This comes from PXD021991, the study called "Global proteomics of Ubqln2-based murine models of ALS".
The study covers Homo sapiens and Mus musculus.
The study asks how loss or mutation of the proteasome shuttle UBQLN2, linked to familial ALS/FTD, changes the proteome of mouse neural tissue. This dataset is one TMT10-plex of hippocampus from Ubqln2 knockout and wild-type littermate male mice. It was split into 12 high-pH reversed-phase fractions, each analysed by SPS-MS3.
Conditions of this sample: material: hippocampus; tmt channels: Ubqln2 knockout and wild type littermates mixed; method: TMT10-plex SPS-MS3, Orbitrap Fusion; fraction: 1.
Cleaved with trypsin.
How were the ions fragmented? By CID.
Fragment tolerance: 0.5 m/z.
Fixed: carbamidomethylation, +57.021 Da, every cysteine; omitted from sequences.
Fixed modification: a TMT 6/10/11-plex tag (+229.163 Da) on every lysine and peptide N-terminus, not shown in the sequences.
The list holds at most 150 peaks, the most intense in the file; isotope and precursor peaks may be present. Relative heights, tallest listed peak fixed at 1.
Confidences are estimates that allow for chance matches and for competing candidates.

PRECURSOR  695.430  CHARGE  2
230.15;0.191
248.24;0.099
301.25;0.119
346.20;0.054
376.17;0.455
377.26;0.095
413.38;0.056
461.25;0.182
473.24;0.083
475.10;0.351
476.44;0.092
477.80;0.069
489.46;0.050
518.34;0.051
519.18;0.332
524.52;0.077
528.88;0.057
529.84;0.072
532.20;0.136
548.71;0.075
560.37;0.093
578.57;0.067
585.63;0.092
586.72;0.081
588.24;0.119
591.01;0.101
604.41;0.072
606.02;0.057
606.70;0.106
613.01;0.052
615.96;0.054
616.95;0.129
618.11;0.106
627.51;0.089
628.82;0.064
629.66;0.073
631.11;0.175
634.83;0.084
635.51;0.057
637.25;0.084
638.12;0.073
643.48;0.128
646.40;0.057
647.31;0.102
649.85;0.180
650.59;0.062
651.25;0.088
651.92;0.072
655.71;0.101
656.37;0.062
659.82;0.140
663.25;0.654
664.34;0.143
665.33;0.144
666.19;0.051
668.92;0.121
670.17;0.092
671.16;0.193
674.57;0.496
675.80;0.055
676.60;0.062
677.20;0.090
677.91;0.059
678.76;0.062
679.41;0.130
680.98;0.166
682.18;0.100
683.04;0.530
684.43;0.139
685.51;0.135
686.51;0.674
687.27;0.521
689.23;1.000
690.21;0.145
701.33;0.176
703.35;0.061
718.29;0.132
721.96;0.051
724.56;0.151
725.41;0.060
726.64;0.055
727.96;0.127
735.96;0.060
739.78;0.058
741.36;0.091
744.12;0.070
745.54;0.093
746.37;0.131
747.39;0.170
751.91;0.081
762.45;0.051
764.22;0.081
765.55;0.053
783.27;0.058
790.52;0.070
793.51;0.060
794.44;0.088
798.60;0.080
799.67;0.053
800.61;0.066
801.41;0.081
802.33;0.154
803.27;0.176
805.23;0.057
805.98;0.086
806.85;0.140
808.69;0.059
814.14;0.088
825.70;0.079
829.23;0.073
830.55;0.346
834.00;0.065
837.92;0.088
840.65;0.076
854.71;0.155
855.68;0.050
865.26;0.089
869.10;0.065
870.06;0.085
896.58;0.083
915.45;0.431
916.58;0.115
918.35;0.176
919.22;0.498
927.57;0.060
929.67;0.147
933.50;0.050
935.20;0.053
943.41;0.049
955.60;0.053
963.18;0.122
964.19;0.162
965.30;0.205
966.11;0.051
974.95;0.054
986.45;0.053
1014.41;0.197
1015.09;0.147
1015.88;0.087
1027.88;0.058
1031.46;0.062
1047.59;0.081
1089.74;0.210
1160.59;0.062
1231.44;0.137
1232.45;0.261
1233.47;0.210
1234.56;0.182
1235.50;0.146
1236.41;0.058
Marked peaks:
| m/z | ion |
|---|---|
| 301.25 | b1 |
| 376.17 | y1 |
| 377.26 | y1 isotope |
| 461.25 | b2 |
| 475.10 | y2 |
| 532.20 | a3 |
| 560.37 | b3 |
| 588.24 | y3 |
| 671.16 | b4-H2O |
| 686.51 | p-H2O^2+ |
| 689.23 | b4 |
| 690.21 | b4 isotope |
| 701.33 | y4 |
| 802.33 | b5 |
| 830.55 | y5 |
| 915.45 | b6 |
| 916.58 | b6 isotope |
| 929.67 | y6 |
| 1014.41 | b7 |
| 1089.74 | y7 |
Plausible peptides:
1. ACVELLVK - 99%
Molecular formula: C57[13C]8H114N12[15N]2O16S; Monoisotopic mass: 1388.8467 Da; Precursor neutral mass: 1388.845 Da